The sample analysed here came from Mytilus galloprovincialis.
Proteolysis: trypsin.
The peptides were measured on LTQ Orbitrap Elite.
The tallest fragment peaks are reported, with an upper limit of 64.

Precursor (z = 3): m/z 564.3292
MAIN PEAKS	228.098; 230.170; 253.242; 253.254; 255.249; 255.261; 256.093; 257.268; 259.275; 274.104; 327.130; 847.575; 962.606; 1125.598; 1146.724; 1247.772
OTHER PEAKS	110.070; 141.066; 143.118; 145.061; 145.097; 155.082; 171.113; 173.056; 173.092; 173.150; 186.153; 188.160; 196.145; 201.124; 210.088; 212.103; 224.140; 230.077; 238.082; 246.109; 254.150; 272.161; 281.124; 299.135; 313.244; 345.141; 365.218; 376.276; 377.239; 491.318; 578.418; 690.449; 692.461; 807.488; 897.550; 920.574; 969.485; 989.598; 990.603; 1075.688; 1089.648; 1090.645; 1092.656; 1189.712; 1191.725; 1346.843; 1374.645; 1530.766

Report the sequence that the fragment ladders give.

Precursor m/z 564.3292 at 3+ works out to 1689.966 Da neutral mass.

Reading the y ions from the C-terminus, with water plus a proton (19.018) as the start:
y1 376.276: +357.258 = K(+229.16)
y3 847.575: +471.299 = a mass that would fit K(+229.16) + N
y4 962.606: +115.031 = D
y5 1075.688: +113.082 = L/I
y6 1146.724: +71.036 = A
y7 1247.772: +101.048 = T
y8 1346.843: +99.071 = V
MH+ - last y ion: 344.13 = an unread stretch

b-ion series, N-terminus onward, starting at 1.007 (a proton):
b2 173.056: +172.049 = a mass that would fit D + G
b3 274.104: +101.048 = T
b4 345.141: +71.037 = A

Putting the steps together: <gap 172.049>TAVTALD<gap 471.299>K(tmt). This is not a full sequence. Read L as L or I.

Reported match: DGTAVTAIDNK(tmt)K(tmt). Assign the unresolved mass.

Gap 172.049 -> DG (172.048)
Gap 471.299 -> NK(tmt) (471.301)
The whole peptide comes to 1689.967 Da, against 1689.966 measured.

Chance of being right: 99%
Matched peaks: 145.061 (a(2)); 173.056 (b(2)); 230.170 (tag ion); 246.109 (a(3)); 254.150 (internal TAV-H2O); 256.093 (b(3)-H2O); 272.161 (internal TAV); 274.104 (b(3)); 327.130 (b(4)-H2O); 345.141 (b(4)); 376.276 (y(1)); 847.575 (y(3)); 962.606 (y(4)); 1075.688 (y(5)); 1146.724 (y(6)); 1247.772 (y(7)); 1346.843 (y(8))